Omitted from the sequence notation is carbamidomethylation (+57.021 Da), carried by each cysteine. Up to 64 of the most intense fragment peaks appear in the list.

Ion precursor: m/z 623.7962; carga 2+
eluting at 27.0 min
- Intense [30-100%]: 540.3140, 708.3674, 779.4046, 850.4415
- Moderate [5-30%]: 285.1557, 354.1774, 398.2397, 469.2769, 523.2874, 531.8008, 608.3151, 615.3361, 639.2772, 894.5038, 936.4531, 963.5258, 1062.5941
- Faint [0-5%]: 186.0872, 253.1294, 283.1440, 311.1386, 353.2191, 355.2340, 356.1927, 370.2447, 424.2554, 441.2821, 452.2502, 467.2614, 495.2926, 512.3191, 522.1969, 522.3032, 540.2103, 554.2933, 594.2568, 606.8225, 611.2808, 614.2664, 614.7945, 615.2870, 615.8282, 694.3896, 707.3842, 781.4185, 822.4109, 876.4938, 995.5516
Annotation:
y6: 608.3151
y7: 707.3842
y8: 822.4109
y9: 936.4531
b2: 311.1386
b4: 540.2103
b5: 639.2772
b4-H2O: 522.1969
a2: 283.1440
a5: 611.2808
parent-H2O++: 614.7945
parent-NH3++: 615.2870
Ranking:
1. YFNDVPNAVAH (leaning)
Observed mass: 1245.578 Da

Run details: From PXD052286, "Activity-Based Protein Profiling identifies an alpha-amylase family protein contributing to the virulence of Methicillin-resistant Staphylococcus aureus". Origin (species): Staphylococcus aureus. Live cells labelled with biotinylated probes (2 µM) or DMSO, lysed in RIPA, streptavidin enrichment, on-bead trypsin digestion, C18 cleanup; nanoLC C18 60 min gradient, Orbitrap Exploris 480 DDA Top20; Proteome Discoverer 2.5. Recorded for this sample: strain: USA300 JE2; material: cells; medium: tryptic soy agar with 100 mM MgCl2; time: 24 h growth; extract: streptavidin enrichment of probe-labelled proteins. For digestion, trypsin was used. Acquired with CID fragmentation.